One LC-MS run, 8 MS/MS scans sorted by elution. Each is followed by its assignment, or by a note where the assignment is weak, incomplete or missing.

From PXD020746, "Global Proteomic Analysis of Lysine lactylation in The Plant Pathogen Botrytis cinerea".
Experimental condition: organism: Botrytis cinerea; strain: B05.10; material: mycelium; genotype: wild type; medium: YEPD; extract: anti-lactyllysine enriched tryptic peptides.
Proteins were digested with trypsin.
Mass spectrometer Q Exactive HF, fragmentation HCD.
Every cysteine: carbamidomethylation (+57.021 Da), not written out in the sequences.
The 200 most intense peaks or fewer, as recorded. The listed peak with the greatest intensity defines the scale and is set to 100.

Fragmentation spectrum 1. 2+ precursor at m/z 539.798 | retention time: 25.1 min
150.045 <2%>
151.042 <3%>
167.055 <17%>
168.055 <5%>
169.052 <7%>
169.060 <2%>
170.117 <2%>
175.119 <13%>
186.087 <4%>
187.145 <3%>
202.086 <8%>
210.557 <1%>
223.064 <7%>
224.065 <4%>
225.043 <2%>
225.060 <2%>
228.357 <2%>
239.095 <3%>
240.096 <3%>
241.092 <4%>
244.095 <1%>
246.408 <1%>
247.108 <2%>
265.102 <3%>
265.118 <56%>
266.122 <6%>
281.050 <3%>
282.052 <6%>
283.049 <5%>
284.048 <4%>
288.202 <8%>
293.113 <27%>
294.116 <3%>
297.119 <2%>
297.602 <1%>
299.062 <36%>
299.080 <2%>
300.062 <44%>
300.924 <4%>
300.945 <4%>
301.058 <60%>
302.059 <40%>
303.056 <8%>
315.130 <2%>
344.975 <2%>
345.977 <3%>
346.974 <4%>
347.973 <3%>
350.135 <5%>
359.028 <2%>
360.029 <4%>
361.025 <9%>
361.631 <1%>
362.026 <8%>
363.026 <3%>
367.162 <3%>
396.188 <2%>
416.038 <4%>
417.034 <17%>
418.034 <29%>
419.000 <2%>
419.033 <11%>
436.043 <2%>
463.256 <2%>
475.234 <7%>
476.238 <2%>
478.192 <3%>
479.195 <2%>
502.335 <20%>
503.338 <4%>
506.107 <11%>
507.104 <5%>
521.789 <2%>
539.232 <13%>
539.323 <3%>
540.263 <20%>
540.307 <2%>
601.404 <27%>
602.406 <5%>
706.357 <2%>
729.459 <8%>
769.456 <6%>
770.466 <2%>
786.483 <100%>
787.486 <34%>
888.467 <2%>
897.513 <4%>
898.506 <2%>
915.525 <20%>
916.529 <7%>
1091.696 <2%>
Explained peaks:
175.119,y1
288.202,y2
502.335,y3
601.404,y4
729.459,y5
786.483,y6
915.525,y7
293.113,b2
350.135,b3
478.192,b4
769.456,y6-NH3
897.513,y7-H2O
898.506,y7-NH3
265.118,a2
186.087,internal GQ
297.119,internal EGQ-H2O
315.130,internal EGQ
266.122,a2 isotope
294.116,b2 isotope
479.195,b4 isotope
503.338,y3 isotope
602.406,y4 isotope
770.466,y6-NH3 isotope
787.486,y6 isotope
916.529,y7 isotope
Assignment: YEGQVK[hydroxyisobutyryl]IR
Chance of being right: 0.90
Backbone bonds with an ion: 7 of 7 | Order not fixed by the main ion series: none

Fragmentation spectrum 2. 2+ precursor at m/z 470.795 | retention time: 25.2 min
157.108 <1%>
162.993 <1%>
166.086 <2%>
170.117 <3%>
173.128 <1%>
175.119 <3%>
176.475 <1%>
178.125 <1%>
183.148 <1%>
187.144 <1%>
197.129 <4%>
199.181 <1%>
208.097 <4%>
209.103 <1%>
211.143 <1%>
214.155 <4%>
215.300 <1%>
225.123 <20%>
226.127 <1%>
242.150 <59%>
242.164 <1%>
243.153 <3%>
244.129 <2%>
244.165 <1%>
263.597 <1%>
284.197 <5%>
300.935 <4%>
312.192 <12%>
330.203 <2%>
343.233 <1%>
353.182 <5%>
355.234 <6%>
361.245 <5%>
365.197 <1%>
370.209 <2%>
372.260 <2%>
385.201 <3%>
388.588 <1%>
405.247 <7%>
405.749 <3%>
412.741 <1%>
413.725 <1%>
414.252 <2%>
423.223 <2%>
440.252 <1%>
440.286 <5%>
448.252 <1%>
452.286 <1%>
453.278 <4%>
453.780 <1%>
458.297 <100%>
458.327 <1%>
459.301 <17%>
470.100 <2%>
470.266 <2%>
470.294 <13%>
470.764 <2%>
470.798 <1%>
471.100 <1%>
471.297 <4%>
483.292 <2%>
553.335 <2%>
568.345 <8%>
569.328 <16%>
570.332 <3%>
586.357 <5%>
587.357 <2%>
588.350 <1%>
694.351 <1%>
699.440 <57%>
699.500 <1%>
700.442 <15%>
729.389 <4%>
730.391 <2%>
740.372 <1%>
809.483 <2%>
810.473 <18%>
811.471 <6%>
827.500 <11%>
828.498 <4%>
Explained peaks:
361.245,y2
458.297,y3
586.357,y4
699.440,y5
827.500,y6
414.252,y6++
242.150,b2
355.234,b3
483.292,b4
343.233,y2-H2O
440.286,y3-H2O
568.345,y4-H2O
569.328,y4-NH3
810.473,y6-NH3
225.123,b2-NH3
214.155,a2
470.798,parent++
284.197,internal PK[hydroxyisobutyryl]-CO
312.192,internal PK[hydroxyisobutyryl]
370.209,internal QLQ
440.252,internal QPK[hydroxyisobutyryl]
553.335,internal LQPK[hydroxyisobutyryl]
226.127,b2-NH3 isotope
243.153,b2 isotope
459.301,y3 isotope
570.332,y4-NH3 isotope
587.357,y4 isotope
700.442,y5 isotope
811.471,y6-NH3 isotope
828.498,y6 isotope
Assignment: IQLQPK[hydroxyisobutyryl]K
Chance of being right: 0.80
Alternative assignments: IQLQPKK[hydroxyisobutyryl] (prob. 0.05)

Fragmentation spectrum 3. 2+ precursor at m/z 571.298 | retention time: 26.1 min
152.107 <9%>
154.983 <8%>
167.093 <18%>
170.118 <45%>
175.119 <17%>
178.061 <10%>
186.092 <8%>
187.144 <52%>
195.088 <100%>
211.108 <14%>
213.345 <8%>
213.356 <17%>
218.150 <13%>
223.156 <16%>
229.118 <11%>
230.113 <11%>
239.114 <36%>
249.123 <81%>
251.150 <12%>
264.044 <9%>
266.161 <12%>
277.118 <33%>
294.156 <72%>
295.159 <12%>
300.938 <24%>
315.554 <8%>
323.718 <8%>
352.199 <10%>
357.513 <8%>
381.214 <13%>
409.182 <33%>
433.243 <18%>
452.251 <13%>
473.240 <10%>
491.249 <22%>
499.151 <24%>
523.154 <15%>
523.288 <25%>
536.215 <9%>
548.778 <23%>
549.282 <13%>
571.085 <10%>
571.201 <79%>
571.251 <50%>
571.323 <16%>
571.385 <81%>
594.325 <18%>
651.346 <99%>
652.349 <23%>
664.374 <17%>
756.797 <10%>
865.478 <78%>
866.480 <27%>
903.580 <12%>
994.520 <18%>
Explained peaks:
218.150,y2
381.214,y3
452.251,y4
523.288,y5
594.325,y6
651.346,y7
865.478,y8
433.243,y8++
994.520,y9
277.118,b2
491.249,b3
473.240,b3-H2O
249.123,a2
652.349,y7 isotope
866.480,y8 isotope
Assignment: FEK[hydroxyisobutyryl]GAAAYAK
Chance of being right: 0.90
Backbone bonds with an ion: 8 of 9 | Order not fixed by the main ion series: A9-K10

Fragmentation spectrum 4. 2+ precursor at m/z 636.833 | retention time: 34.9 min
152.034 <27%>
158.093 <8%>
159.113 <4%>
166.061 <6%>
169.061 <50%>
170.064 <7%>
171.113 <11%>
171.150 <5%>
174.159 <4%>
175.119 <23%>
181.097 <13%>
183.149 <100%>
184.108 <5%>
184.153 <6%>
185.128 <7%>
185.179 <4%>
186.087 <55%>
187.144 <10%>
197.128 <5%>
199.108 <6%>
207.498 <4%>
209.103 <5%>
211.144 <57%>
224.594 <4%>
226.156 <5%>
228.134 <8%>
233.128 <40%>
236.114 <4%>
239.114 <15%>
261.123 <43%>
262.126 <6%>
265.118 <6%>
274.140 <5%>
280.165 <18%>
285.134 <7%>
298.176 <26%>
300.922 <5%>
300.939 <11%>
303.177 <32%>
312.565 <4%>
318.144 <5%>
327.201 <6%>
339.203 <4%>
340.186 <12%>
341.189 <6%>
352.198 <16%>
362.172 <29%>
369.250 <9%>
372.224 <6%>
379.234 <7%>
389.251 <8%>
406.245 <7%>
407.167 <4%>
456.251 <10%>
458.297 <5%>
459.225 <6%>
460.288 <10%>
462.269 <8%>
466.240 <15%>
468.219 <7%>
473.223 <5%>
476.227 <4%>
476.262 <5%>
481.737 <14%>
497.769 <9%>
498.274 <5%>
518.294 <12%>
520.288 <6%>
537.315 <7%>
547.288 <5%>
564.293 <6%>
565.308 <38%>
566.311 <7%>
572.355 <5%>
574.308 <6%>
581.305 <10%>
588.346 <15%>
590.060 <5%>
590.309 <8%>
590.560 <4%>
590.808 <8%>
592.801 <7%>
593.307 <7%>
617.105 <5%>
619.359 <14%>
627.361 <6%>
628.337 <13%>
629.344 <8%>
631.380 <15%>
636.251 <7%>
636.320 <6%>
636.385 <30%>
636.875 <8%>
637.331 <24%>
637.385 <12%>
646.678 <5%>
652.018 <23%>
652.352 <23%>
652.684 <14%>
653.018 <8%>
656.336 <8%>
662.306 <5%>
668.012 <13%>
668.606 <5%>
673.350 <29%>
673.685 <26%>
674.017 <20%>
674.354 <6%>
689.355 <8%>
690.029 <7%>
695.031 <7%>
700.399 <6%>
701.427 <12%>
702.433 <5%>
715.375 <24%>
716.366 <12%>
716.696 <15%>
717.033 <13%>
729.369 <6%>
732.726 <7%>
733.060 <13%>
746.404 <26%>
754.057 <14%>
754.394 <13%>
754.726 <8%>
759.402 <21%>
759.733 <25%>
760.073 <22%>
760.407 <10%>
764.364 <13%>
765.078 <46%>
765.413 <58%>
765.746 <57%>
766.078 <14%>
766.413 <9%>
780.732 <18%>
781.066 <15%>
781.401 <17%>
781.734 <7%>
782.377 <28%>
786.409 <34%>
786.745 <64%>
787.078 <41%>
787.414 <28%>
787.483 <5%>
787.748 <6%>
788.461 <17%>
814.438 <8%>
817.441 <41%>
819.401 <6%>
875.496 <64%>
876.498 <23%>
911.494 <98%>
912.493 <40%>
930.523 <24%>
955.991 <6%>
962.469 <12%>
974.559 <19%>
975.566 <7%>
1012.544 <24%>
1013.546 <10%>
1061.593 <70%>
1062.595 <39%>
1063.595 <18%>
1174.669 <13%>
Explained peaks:
175.119,y1
303.177,y2
628.337,y5
715.375,y6
814.438,y7
911.494,y8
456.251,y8++
1012.544,y9
261.123,b2
362.172,b3
459.225,b4
158.093,y1-NH3
497.769,y9-H2O++
233.128,a2
262.126,b2 isotope
498.274,y9-H2O++ isotope
629.344,y5 isotope
912.493,y8 isotope
1013.546,y9 isotope
Assignment: PYTPVSPLDQR
Chance of being right: 0.99
Backbone bonds with an ion: 7 of 10 | Order not fixed by the main ion series: P1-Y2, P7-D9

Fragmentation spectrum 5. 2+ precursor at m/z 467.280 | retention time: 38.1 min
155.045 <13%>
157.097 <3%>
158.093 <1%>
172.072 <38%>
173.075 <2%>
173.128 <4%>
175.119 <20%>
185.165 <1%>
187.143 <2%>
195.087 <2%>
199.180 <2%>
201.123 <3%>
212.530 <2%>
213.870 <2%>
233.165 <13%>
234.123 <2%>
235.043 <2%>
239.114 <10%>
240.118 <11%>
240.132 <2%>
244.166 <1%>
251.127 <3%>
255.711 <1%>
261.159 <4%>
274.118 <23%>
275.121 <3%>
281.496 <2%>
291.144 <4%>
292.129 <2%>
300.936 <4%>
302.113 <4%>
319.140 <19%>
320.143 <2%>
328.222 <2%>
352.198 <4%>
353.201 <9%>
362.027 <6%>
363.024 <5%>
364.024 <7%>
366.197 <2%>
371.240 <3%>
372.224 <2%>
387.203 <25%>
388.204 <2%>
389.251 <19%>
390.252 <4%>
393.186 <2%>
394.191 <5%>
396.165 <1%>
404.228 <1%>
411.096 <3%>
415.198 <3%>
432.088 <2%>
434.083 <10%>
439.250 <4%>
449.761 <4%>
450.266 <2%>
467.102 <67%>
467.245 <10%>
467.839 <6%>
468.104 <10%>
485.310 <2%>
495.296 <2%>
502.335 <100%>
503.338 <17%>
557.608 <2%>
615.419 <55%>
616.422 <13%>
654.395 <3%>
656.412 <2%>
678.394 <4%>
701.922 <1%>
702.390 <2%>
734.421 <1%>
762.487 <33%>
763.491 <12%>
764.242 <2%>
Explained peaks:
175.119,y1
389.251,y2
502.335,y3
615.419,y4
762.487,y5
172.072,b2
319.140,b3
158.093,y1-NH3
371.240,y2-H2O
372.224,y2-NH3
485.310,y3-NH3
155.045,b2-NH3
302.113,b3-NH3
415.198,b4-NH3
291.144,a3
233.165,internal FL-CO
261.159,internal FL
328.222,internal LK[hydroxyisobutyryl]
173.075,b2 isotope
320.143,b3 isotope
390.252,y2 isotope
503.338,y3 isotope
616.422,y4 isotope
763.491,y5 isotope
Assignment: GNFLLK[hydroxyisobutyryl]R
Chance of being right: 0.90
Backbone bonds with an ion: 5 of 6 | Order not fixed by the main ion series: G1-N2

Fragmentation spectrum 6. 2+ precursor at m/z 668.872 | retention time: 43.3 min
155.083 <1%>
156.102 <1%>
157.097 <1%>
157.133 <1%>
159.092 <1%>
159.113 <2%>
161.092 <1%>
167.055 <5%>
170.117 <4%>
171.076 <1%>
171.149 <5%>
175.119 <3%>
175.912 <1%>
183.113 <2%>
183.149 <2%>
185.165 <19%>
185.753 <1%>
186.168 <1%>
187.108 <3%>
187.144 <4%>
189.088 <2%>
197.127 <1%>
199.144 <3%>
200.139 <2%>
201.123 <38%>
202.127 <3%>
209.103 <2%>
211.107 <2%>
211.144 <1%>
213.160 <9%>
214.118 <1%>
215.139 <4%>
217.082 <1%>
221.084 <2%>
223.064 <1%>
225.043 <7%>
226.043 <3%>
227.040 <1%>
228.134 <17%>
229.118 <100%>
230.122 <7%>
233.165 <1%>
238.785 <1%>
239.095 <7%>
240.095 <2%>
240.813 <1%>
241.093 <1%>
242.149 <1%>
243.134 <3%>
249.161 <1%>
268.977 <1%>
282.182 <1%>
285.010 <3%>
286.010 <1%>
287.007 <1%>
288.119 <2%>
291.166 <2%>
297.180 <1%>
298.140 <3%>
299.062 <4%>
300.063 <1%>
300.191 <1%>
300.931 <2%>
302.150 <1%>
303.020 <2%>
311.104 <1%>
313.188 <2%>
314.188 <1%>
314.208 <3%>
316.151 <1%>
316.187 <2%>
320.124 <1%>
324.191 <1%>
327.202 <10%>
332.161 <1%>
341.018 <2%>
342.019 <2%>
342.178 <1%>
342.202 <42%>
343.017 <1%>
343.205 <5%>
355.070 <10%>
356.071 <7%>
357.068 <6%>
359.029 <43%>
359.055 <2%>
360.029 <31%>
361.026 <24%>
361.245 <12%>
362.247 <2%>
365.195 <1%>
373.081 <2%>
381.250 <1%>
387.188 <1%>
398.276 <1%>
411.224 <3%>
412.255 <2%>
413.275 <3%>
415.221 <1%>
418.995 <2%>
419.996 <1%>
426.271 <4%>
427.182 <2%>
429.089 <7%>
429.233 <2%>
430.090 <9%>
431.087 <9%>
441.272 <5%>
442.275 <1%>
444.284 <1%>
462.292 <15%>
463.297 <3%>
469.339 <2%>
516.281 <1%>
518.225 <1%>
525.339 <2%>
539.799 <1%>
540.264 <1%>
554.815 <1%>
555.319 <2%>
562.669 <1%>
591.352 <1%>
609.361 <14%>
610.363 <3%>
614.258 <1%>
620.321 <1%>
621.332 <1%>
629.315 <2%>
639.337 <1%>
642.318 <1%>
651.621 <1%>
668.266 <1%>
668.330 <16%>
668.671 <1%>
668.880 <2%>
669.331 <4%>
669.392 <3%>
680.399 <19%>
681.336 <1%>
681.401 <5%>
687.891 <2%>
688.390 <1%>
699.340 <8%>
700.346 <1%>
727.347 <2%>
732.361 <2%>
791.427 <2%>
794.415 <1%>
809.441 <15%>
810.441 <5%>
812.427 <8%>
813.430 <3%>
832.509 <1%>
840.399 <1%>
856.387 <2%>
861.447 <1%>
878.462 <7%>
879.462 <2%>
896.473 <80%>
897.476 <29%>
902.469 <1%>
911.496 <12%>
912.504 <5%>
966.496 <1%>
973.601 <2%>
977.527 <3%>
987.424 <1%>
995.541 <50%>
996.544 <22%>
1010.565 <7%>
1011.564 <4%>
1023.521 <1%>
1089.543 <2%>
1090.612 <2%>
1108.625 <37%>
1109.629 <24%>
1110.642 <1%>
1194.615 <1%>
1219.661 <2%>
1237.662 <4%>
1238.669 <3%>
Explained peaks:
361.245,y2
462.292,y3
609.361,y4
680.399,y5
809.441,y6
896.473,y7
995.541,y8
1108.625,y9
554.815,y9++
1237.662,y10
229.118,b2
342.202,b3
441.272,b4
444.284,y3-H2O
591.352,y4-H2O
791.427,y6-H2O
878.462,y7-H2O
977.527,y8-H2O
1090.612,y9-H2O
1219.661,y10-H2O
211.107,b2-H2O
324.191,b3-H2O
639.337,b6-H2O
201.123,a2
314.208,a3
413.275,a4
159.113,internal VS-CO
185.165,internal IV-CO
187.108,internal VS
189.088,internal SE-CO
213.160,internal IV
215.139,internal EI-CO
217.082,internal SE
243.134,internal EI
282.182,internal IVS-H2O
288.119,internal SEA
298.140,internal VSE-H2O
300.191,internal IVS
316.151,internal VSE
316.187,internal TK[hydroxyisobutyryl]
387.188,internal VSEA
429.233,internal EIVS
186.168,internal IV-CO isotope
202.127,a2 isotope
230.122,b2 isotope
343.205,b3 isotope
362.247,y2 isotope
442.275,b4 isotope
463.297,y3 isotope
610.363,y4 isotope
681.401,y5 isotope
810.441,y6 isotope
879.462,y7-H2O isotope
897.476,y7 isotope
996.544,y8 isotope
1109.629,y9 isotope
1110.642,y9 2nd isotope
1238.669,y10 isotope
Assignment: VEIVSEAFTK[hydroxyisobutyryl]K
Chance of being right: 0.60
Alternative assignments: VEIVSEAFTKK[hydroxyisobutyryl] (prob. 0.25)

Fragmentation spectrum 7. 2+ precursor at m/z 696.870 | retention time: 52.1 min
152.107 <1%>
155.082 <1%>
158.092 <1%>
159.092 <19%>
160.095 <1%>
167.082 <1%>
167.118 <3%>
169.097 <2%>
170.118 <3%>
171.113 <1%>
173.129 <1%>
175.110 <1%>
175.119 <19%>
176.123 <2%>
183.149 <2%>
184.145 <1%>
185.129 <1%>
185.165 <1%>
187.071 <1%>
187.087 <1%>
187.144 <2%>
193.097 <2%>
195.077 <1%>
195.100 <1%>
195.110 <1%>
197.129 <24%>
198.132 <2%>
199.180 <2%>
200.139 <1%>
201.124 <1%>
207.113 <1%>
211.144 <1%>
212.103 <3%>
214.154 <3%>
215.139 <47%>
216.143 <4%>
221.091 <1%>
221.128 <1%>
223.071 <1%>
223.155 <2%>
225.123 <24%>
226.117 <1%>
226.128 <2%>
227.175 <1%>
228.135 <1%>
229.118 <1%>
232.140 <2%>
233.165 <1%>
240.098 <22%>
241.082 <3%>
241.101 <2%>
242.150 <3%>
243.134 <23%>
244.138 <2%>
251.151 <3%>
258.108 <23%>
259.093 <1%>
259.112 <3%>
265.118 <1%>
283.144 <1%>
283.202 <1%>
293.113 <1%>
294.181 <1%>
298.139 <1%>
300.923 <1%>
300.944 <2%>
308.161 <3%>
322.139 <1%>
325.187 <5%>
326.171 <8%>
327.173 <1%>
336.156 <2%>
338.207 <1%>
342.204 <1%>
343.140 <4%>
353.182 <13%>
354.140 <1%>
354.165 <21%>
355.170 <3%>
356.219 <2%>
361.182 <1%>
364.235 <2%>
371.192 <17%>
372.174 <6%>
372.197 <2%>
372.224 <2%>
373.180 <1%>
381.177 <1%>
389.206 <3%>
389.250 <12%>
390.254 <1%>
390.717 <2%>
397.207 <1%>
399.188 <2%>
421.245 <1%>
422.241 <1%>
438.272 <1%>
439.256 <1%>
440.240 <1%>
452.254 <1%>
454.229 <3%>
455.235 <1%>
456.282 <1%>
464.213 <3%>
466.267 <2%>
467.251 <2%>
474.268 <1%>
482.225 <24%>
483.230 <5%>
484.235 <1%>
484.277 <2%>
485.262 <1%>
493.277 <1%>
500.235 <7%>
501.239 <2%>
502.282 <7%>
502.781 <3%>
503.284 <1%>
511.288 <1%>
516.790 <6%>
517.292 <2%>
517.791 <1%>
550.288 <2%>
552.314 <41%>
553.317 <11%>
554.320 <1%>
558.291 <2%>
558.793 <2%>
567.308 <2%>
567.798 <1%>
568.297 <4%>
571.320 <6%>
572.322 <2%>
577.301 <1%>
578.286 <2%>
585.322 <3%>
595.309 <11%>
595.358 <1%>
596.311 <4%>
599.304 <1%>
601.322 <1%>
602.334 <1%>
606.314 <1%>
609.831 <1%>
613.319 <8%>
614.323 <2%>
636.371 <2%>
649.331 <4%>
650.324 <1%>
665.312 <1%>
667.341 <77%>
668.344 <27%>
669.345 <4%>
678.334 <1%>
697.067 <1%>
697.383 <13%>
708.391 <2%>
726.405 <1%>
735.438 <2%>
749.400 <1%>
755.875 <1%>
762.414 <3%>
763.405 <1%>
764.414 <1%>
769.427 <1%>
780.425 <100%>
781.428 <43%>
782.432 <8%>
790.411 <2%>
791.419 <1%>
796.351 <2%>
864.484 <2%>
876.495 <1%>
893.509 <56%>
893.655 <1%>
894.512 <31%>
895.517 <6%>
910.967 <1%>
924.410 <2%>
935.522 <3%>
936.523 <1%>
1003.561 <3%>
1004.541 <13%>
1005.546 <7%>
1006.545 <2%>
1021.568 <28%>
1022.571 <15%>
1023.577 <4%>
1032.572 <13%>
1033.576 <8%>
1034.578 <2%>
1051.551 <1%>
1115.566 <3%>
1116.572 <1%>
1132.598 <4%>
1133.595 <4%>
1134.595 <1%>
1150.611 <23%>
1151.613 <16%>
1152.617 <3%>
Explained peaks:
175.119,y1
389.250,y2
552.314,y3
667.341,y4
780.425,y5
390.717,y5++
893.509,y6
1021.568,y7
511.288,y7++
1150.611,y8
243.134,b2
372.174,b3
500.235,b4
613.319,b5
726.405,b6
158.092,y1-NH3
372.224,y2-NH3
649.331,y4-H2O
762.414,y5-H2O
763.405,y5-NH3
1003.561,y7-H2O
1004.541,y7-NH3
502.282,y7-H2O++
1132.598,y8-H2O
225.123,b2-H2O
354.165,b3-H2O
482.225,b4-H2O
595.309,b5-H2O
708.391,b6-H2O
215.139,a2
585.322,a5
199.180,internal LL-CO
201.124,internal LD-CO
214.154,internal QL-CO
227.175,internal LL
229.118,internal LD
240.098,internal EQ-H2O
242.150,internal QL
258.108,internal EQ
342.204,internal LLD
353.182,internal LEQ-H2O
371.192,internal LEQ
484.277,internal LEQL
606.314,internal LDYK[hydroxyisobutyryl]
176.123,y1 isotope
216.143,a2 isotope
226.128,b2-H2O isotope
241.101,internal EQ-H2O isotope
244.138,b2 isotope
259.112,internal EQ isotope
355.170,b3-H2O isotope
372.197,internal LEQ isotope
373.180,b3 isotope
390.254,y2 isotope
483.230,b4-H2O isotope
484.235,b4-H2O 2nd isotope
501.239,b4 isotope
502.781,y7-H2O++ isotope
503.284,y7-H2O++ 2nd isotope
553.317,y3 isotope
554.320,y3 2nd isotope
596.311,b5-H2O isotope
614.323,b5 isotope
668.344,y4 isotope
669.345,y4 2nd isotope
764.414,y5-NH3 isotope
781.428,y5 isotope
782.432,y5 2nd isotope
894.512,y6 isotope
895.517,y6 2nd isotope
1005.546,y7-NH3 isotope
1006.545,y7-NH3 2nd isotope
1022.571,y7 isotope
1023.577,y7 2nd isotope
1133.595,y8-H2O isotope
1134.595,y8-H2O 2nd isotope
1151.613,y8 isotope
1152.617,y8 2nd isotope
Assignment: ELEQLLDYK[hydroxyisobutyryl]R
Chance of being right: 0.90
Backbone bonds with an ion: 8 of 9 | Order not fixed by the main ion series: E1-L2

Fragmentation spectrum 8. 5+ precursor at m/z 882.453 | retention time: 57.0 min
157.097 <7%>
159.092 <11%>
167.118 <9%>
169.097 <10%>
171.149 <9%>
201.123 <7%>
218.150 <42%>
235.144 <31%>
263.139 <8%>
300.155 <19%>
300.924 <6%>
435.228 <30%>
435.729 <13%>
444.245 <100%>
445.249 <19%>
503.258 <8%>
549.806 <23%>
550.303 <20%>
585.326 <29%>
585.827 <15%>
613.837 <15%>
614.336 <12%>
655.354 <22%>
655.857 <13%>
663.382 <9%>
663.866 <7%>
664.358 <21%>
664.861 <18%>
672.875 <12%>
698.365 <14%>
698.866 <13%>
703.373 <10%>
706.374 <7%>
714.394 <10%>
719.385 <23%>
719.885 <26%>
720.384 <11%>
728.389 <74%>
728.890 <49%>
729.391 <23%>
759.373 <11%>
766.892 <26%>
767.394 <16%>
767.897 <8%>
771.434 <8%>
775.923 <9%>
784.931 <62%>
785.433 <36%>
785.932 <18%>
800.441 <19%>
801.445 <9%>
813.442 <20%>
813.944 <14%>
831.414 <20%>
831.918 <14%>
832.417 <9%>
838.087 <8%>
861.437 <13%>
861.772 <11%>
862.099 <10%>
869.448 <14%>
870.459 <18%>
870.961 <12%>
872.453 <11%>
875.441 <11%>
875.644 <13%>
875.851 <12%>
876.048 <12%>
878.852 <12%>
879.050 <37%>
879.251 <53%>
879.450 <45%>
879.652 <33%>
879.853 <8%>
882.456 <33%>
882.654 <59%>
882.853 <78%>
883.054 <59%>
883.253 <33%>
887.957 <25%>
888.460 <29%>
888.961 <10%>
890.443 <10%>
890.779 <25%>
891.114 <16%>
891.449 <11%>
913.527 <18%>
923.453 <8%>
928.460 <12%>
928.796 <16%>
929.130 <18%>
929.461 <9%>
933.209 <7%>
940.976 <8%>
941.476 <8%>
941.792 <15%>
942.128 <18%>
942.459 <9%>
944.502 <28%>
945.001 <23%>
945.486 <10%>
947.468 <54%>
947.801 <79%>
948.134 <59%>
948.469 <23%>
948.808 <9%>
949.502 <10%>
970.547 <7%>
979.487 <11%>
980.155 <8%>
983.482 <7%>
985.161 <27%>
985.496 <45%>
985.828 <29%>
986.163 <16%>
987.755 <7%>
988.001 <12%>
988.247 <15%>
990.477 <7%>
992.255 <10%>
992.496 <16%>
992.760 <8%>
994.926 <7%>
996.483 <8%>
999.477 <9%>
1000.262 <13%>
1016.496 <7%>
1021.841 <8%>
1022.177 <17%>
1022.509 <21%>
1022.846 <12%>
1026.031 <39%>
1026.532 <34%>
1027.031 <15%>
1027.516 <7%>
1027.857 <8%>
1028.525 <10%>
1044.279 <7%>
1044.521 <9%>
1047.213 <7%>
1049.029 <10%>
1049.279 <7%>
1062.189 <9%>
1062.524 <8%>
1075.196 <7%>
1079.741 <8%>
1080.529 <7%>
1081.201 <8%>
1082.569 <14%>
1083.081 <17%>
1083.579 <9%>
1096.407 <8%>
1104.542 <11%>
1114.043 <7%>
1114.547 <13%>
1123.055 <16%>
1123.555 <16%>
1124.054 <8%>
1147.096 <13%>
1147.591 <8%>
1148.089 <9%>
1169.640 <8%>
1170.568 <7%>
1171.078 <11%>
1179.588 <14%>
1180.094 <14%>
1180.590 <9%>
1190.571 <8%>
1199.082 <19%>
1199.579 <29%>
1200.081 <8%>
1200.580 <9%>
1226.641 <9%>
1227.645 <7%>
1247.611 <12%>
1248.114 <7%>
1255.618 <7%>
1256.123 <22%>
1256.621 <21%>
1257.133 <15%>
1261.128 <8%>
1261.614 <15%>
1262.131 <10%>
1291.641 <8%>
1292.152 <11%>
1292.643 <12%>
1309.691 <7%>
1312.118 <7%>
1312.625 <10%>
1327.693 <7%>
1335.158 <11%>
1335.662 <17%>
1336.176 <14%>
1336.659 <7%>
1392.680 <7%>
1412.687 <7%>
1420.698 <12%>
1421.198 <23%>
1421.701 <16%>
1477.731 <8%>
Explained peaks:
218.150,y2
444.245,y4
869.448,y8
435.228,y8++
698.365,y13++
766.892,y14++
831.414,y15++
887.957,y16++
944.502,y17++
1026.031,y18++
1082.569,y19++
1147.096,y20++
1256.123,y21++
1291.641,y22++
861.437,y22+++
1335.158,y23++
890.443,y23+++
928.460,y24+++
1420.698,y25++
947.468,y25+++
985.161,y26+++
1080.529,y29+++
300.155,b3
663.382,b6
800.441,b7
913.527,b8
970.547,b9
549.806,b10++
1169.640,b11
585.326,b11++
613.837,b12++
664.358,b13++
728.389,b14++
784.931,b15++
813.442,b16++
870.459,b17++
949.502,b19++
1123.055,b21++
1179.588,b22++
1261.128,b23++
201.123,y2-NH3
879.450,y16-NH3++
1247.611,y21-NH3++
1309.691,b13-H2O
655.354,b13-H2O++
719.385,b14-H2O++
775.923,b15-H2O++
940.976,b19-NH3++
1114.043,b21-H2O++
1114.547,b21-NH3++
1171.078,b22-NH3++
878.852,parent-H2O^5
879.050,parent-NH3^5
882.456,parent^5
159.092,immonium W
435.729,y8++ isotope
445.249,y4 isotope
550.303,b10++ isotope
585.827,b11++ isotope
614.336,b12++ isotope
655.857,b13-H2O++ isotope
664.861,b13++ isotope
698.866,y13++ isotope
719.885,b14-H2O++ isotope
720.384,b14-H2O++ 2nd isotope
728.890,b14++ isotope
729.391,b14++ 2nd isotope
767.394,y14++ isotope
767.897,y14++ 2nd isotope
785.433,b15++ isotope
785.932,b15++ 2nd isotope
801.445,b7 isotope
813.944,b16++ isotope
831.918,y15++ isotope
832.417,y15++ 2nd isotope
861.772,y22+++ isotope
862.099,y22+++ 2nd isotope
870.961,b17++ isotope
879.251,parent-NH3^5 isotope
882.654,parent^5 isotope
882.853,parent^5 2nd isotope
883.054,parent^5 3rd isotope
888.460,y16++ isotope
888.961,y16++ 2nd isotope
890.779,y23+++ isotope
891.114,y23+++ 2nd isotope
891.449,y23+++ 3rd isotope
928.796,y24+++ isotope
929.130,y24+++ 2nd isotope
929.461,y24+++ 3rd isotope
941.476,b19-NH3++ isotope
945.001,y17++ isotope
947.801,y25+++ isotope
948.134,y25+++ 2nd isotope
948.469,y25+++ 3rd isotope
985.496,y26+++ isotope
985.828,y26+++ 2nd isotope
986.163,y26+++ 3rd isotope
1026.532,y18++ isotope
1027.031,y18++ 2nd isotope
1123.555,b21++ isotope
1124.054,b21++ 2nd isotope
1147.591,y20++ isotope
1148.089,y20++ 2nd isotope
1180.094,b22++ isotope
1180.590,b22++ 2nd isotope
1248.114,y21-NH3++ isotope
1256.621,y21++ isotope
1257.133,y21++ 2nd isotope
1292.152,y22++ isotope
1292.643,y22++ 2nd isotope
1335.662,y23++ isotope
1336.176,y23++ 2nd isotope
1421.198,y25++ isotope
1421.701,y25++ 2nd isotope
Assignment: GEILHLHIGQAGTQLGNSAW[Dioxidation]ELYLLEHGLLQDGRPDPEAK
Chance of being right: 0.90
Backbone bonds with an ion: 26 of 39 | Order not fixed by the main ion series: G1-I3, L4-L6, G28-D32, G33-D36, P37-E38, A39-K40